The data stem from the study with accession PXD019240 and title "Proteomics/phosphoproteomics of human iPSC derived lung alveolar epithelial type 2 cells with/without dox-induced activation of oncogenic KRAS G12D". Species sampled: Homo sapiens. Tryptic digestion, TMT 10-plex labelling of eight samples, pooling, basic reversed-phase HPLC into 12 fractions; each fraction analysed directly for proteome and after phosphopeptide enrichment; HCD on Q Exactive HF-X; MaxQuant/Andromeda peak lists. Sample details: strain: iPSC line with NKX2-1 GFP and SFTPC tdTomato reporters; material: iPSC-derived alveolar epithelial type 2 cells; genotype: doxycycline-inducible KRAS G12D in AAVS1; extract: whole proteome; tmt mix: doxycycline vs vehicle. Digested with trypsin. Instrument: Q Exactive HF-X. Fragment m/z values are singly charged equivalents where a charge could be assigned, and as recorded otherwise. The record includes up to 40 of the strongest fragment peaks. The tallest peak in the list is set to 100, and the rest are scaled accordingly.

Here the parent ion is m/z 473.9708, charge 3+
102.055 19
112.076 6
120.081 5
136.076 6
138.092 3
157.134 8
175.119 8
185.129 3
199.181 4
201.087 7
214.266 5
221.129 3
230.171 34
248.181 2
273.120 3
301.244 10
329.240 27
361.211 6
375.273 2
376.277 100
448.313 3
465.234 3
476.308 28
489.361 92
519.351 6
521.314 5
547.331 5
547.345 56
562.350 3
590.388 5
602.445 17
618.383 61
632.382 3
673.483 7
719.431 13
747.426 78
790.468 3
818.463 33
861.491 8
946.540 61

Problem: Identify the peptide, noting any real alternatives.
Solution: (tmt)-VFAAEALLK(tmt) (confidence 99%)

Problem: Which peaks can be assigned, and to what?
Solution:
imm E 102.055
imm F 120.081
internal-AL-CO 157.134
internal-AL 185.129
internal-AE 201.087
intact tag 230.171
a1 301.244
b1 329.240
y1 376.277
a2 448.313
b2 476.308
y2 489.361
a3 519.351
b3 547.345
a4 590.388
y3 602.445
b4 618.383
y4 673.483
a5 719.431
b5 747.426
a6 790.468
b6 818.463